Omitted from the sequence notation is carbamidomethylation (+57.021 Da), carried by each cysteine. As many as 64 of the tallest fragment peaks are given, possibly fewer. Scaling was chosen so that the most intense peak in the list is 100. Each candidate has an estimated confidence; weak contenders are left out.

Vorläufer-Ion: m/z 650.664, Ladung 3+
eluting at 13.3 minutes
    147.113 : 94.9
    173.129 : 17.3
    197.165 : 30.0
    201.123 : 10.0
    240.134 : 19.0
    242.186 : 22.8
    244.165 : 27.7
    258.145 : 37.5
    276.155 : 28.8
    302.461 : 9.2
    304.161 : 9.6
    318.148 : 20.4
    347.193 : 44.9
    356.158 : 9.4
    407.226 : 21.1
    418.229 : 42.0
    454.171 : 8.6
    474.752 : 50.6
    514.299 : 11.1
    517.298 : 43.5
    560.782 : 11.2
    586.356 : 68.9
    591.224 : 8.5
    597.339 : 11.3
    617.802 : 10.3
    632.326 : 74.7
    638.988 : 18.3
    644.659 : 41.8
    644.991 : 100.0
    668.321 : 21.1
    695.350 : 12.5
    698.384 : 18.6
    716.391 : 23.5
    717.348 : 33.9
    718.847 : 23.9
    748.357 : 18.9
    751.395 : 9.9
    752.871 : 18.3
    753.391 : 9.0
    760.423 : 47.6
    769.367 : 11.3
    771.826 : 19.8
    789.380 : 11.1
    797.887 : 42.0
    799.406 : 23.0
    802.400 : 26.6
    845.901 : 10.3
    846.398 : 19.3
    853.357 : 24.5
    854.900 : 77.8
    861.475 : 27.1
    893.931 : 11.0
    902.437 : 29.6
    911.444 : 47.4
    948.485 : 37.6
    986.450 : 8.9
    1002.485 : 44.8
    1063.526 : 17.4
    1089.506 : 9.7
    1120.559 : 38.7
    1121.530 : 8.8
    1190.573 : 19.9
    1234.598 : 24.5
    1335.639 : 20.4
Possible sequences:
1) KLNGTTTNGDSTKDVAAEK (secure)
PTMs: none; Calculated mass: 1948.9702 Da; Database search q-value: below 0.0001; Taxon: Nasonia vitripennis; Order not fixed by the main ion series: none
Fragment matches: 147.113 -> y1, 276.155 -> y2, 347.193 -> y3, 418.229 -> y4, 517.298 -> y5, 632.326 -> y6, 760.423 -> y7, 861.475 -> y8, 474.752 -> y9 2+, 1063.526 -> y10, 1120.559 -> y11, 560.782 -> y11 2+, 1234.598 -> y12, 617.802 -> y12 2+, 1335.639 -> y13, 668.321 -> y13 2+, 718.847 -> y14 2+, 769.367 -> y15 2+, 797.887 -> y16 2+, 854.900 -> y17 2+, 911.444 -> y18 2+, 242.186 -> b2, 514.299 -> b5, 716.391 -> b7, 1002.485 -> b10, 1089.506 -> b11, 1190.573 -> b12, 717.348 -> b14 2+, 802.400 -> b16 2+, 902.437 -> b18 2+, 258.145 -> y2-H2O, 845.901 -> y17-H2O 2+, 846.398 -> y17-NH3 2+, 597.339 -> b6-H2O, 698.384 -> b7-H2O, 893.931 -> b18-NH3 2+, 644.659 -> precursor-H2O 3+, 644.991 -> precursor-NH3 3+
Apparently also in the isolation window: GGDSHHYGSHYKTDYPK, charge 3, m/z 650.29; its peaks: 244.165 -> y2, 407.226 -> y3, 454.171 -> b5, 591.224 -> b6, 751.395 -> y6

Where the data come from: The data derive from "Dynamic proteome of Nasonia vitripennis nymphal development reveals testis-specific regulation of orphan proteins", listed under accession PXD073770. Species: Nasonia vitripennis. Cleaved with trypsin. Measured on Q Exactive HF.